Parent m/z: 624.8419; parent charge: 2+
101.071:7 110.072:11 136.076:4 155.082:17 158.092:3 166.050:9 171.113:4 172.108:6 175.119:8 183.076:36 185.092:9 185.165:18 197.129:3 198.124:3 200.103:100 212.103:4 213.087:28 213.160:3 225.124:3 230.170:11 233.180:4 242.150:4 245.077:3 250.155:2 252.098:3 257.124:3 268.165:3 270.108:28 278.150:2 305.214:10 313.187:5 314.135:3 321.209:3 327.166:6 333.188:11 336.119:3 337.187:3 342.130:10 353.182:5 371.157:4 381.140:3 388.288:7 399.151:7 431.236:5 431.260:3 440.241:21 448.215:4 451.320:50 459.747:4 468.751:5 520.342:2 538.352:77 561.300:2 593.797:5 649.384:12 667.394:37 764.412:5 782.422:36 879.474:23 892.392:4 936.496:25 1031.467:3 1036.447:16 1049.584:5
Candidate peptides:
#1 AQLGPDESK[TMTpro]	near certain
Molecular formula: C47[13C]7H90N12[15N]2O19 | Calculated monoisotopic mass: 1247.6682 Da | Precursor mass error: +0.8 ppm | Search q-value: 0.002 | Protein match: Histidine--tRNA ligase, cytoplasmic (HARS1, P12081) | Organism: Homo sapiens | Neutral mass: 1247.669 Da | Residues the ladder does not order: A1-Q2
Fragment assignments:
101.071 7 imm. Q
110.072 11 unassigned
136.076 4 unassigned
155.082 17 internal GP
158.092 3 unassigned
166.050 9 unassigned
171.113 4 internal LG
172.108 6 a2
175.119 8 unassigned
183.076 36 b2-NH3
185.092 9 internal PD-CO
185.165 18 unassigned
197.129 3 unassigned
198.124 3 unassigned
200.103 100 b2
212.103 4 unassigned
213.087 28 internal PD
213.160 3 unassigned
225.124 3 unassigned
230.170 11 unassigned
233.180 4 unassigned
242.150 4 internal QL
245.077 3 internal DE
250.155 2 unassigned
252.098 3 unassigned
257.124 3 unassigned
268.165 3 internal LGP
270.108 28 internal GPD
278.150 2 unassigned
305.214 10 tag ion
313.187 5 b3
314.135 3 unassigned
321.209 3 unassigned
327.166 6 unassigned
333.188 11 unassigned
336.119 3 unassigned
337.187 3 unassigned
342.130 10 internal PDE
353.182 5 b4-NH3
371.157 4 unassigned
381.140 3 unassigned
388.288 7 unassigned
399.151 7 internal GPDE
431.236 5 y5-H2O^2
431.260 3 unassigned
440.241 21 y5^2
448.215 4 unassigned
451.320 50 y1
459.747 4 y6-H2O^2
468.751 5 y6^2
520.342 2 y2-H2O
538.352 77 y2
561.300 2 unassigned
593.797 5 unassigned
649.384 12 y3-H2O
667.394 37 y3
764.412 5 y4-H2O
782.422 36 y4
879.474 23 y5
892.392 4 unassigned
936.496 25 y6
1031.467 3 unassigned
1036.447 16 unassigned
1049.584 5 y7

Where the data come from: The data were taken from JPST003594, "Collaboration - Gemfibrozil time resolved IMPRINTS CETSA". The sample analysed here came from Homo sapiens. Conditions of this sample: strain: PC3; fraction: 17. Enzyme: trypsin. Instrument: Q Exactive, HCD.